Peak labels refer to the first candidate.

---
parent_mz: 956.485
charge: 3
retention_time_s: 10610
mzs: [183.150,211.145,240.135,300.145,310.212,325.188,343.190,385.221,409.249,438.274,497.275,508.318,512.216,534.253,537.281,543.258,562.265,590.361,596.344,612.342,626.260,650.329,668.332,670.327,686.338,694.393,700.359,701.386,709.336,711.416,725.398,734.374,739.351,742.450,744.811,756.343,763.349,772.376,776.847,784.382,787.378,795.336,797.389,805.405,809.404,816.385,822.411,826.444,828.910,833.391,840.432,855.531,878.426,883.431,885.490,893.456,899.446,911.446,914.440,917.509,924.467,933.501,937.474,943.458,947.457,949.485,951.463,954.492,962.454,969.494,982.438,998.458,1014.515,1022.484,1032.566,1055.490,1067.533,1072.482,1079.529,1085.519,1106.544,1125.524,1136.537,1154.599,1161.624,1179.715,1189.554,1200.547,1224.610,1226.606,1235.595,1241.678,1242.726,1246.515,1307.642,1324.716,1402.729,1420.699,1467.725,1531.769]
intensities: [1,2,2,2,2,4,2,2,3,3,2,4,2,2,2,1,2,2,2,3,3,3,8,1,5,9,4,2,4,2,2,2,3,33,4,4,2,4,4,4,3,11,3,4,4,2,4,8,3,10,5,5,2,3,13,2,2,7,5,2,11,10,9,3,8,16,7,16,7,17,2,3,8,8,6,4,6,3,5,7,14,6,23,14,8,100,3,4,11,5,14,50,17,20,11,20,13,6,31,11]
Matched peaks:
m/z 310.212: int(PIV)
m/z 325.188: int(PLN)
m/z 409.249: b4
m/z 438.274: int(PLNI)
m/z 497.275: int(PNATL)
m/z 508.318: b5
m/z 590.361: y11++
m/z 596.344: int(PNATLV)
m/z 650.329: b6-H2O
m/z 668.332: b6
m/z 742.450: y7
m/z 797.389: b7
m/z 855.531: y8
m/z 911.446: b8
m/z 998.458: b9
m/z 1179.715: y11
Candidate: TPPIVC[+57.0215]ENSSC[+57.0215]TNEVPLNIPNATLVK (prob. 0.90)
Modified residues: carbamidomethylation on C6 and carbamidomethylation on C11 | Bonds covered: 9 of 25 | Protein match: SRS20A (BN1205_033260, B9QGZ4) | Residues: 77-102 | Observed mass: 2866.433 Da | Stretches of unproven order: T1-I4, S10-V15, P16-N18, P20-K26

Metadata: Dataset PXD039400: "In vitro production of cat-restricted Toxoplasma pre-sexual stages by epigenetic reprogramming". Species listed for the study: Homo sapiens and Toxoplasma gondii RH. Conditions of this sample: strain: RH AP2XII-1 mAID / AP2XI-2 mAID; material: infected human foreskin fibroblast cells; genotype: AP2XII-1 and AP2XI-2 conditional double knockdown (auxin-inducible degron); treatment: indole-3-acetic acid (AP2 depletion); time: 48 h; medium: DMEM with 10% fetal bovine serum. Proteolysis: trypsin. Source instrument: Q Exactive HF.